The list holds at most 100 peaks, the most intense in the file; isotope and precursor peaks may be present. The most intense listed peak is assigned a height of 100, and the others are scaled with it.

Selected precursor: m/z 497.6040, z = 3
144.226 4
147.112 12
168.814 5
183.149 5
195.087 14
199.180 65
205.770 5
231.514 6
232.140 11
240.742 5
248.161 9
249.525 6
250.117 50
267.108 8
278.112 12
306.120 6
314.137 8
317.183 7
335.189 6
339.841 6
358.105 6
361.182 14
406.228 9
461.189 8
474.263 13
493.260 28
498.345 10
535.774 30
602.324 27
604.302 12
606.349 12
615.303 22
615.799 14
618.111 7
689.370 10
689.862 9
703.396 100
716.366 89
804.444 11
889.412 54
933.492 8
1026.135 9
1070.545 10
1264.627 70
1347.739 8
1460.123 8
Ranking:
1. LIGHHETPLSASTK 99%
Formula: C65H107N19O21
Monoisotopic mass: 1489.7889 Da
Share of listed intensity explained: 49%
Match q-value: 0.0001
Protein match: Serine/threonine-protein kinase/endoribonuclease IRE1 (ERN1, O75460)
Position in protein: 361-374
Species: Homo sapiens
Observed mass: 1489.790 Da
Cleavage: one end was not made by the enzyme
Stretches of unproven order: none
Fragment matches: [(703.40, "y7"), (1264.63, "y12"), (199.18, "a2"), (535.77, "y10 2+"), (493.26, "y5"), (195.09, "internal GH"), (606.35, "y6"), (604.30, "y11 2+"), (147.11, "y1"), (804.44, "y8"), (1070.55, "y10"), (248.16, "y2"), (406.23, "y4"), (461.19, "internal GHHE"), (267.11, "internal HE"), (933.49, "y9"), (317.18, "y3-H2O"), (335.19, "y3")]

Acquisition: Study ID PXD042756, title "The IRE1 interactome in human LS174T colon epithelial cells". The sample was sourced from Homo sapiens. Conditions of this sample: strain: LS174T; material: colon epithelial cell line. The peptides come from proteins digested with trypsin. Recorded on Q Exactive. Fragments with a clear isotope pattern were recalculated as singly charged ions.